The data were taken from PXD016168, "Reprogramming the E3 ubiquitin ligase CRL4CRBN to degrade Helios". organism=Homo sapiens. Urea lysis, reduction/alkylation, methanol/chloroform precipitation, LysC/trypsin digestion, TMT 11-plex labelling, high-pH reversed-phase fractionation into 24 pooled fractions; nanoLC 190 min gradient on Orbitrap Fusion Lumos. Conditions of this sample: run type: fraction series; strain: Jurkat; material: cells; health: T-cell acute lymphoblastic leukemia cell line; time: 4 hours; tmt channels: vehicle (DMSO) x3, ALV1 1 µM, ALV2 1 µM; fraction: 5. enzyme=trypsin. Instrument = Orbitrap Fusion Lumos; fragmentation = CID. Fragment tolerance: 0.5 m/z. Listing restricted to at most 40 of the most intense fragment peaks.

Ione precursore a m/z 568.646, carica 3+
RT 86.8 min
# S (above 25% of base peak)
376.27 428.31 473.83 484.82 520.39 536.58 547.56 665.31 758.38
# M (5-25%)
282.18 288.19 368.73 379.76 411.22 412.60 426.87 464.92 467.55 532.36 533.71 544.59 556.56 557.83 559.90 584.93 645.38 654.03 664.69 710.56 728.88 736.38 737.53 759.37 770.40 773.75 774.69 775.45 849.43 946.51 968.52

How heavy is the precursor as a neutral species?
1702.916 Da, from (m/z − 1.00728) × 3.

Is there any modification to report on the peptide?
Yes, it carries a TMT 6/10/11-plex tag on the N-terminus, carbamidomethylation on C3, carbamidomethylation on C10 and a TMT 6/10/11-plex tag on K11.

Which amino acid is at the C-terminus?
K = lysine.

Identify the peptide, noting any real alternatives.
[TMT6plex]-SPC[Carbamidomethyl]ALPLAEC[Carbamidomethyl]K[TMT6plex] - 99%

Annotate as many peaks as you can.
368.73 (y(4)++) | 376.27 (y(1)) | 379.76 (b(5)++) | 428.31 (b(6)++) | 464.92 (y(6)-H2O++) | 473.83 (y(6)++) | 484.82 (b(7)++) | 520.39 (b(8)++) | 584.93 (b(9)++) | 645.38 (b(4)) | 664.69 (b(10)++) | 665.31 (y(3)) | 736.38 (y(4)) | 737.53 (y(4) 13C) | 758.38 (b(5)) | 759.37 (b(5) 13C) | 849.43 (y(5)) | 946.51 (y(6)) | 968.52 (b(7))

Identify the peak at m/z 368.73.
That peak, m/z 368.73, is y(4)++: the last 4 residues (AECK), charge 2+.

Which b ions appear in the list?
b4, b5, b6, b7, b8, b9 and b10.